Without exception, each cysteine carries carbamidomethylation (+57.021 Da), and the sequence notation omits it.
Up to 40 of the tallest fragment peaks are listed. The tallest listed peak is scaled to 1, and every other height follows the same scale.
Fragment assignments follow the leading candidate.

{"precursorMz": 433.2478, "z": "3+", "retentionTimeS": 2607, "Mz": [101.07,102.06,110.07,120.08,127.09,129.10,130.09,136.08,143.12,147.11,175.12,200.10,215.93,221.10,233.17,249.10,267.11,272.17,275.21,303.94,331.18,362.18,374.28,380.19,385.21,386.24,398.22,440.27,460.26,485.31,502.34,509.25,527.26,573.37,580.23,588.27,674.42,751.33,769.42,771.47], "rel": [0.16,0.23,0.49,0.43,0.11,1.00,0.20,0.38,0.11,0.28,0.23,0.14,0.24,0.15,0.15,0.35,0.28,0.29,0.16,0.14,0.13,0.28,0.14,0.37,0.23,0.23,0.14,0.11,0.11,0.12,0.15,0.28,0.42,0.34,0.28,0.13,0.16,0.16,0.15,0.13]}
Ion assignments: 147.11 y1, 275.21 y2, 374.28 y3, 573.37 y5, 674.42 y6, 771.47 y7, 386.24 y7(2+), 267.11 b2, 380.19 b3, 527.26 b4, 129.10 y1-H2O, 130.09 y1-NH3, 485.31 y4-NH3, 249.10 b2-H2O, 362.18 b3-H2O, 509.25 b4-H2O, 102.06 a1, 200.10 int(AQ), 398.22 int(HLF), 101.07 imm Q, 110.07 imm H, 120.08 imm F
ID: EHLFPTAQVKK
Posterior probability: 99%
Modified residues: none; Elemental formula: C60H96N16O16; Monoisotopic mass: 1296.7190 Da; Backbone bonds with an ion: 8 of 10; Protein match: Short-chain specific acyl-CoA dehydrogenase, mitochondrial (Acads, Q07417); Protein's organism: Mus musculus; Order not shown by the fragments: E1-H2, A7-Q8

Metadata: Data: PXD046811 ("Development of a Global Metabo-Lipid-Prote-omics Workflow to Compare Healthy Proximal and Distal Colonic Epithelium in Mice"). This one is from Mus musculus. Sample details: genotype: wild type; health: healthy. Enzymatic digestion was performed using trypsin. Precursors were fragmented using HCD; instrument: Q Exactive HF-X.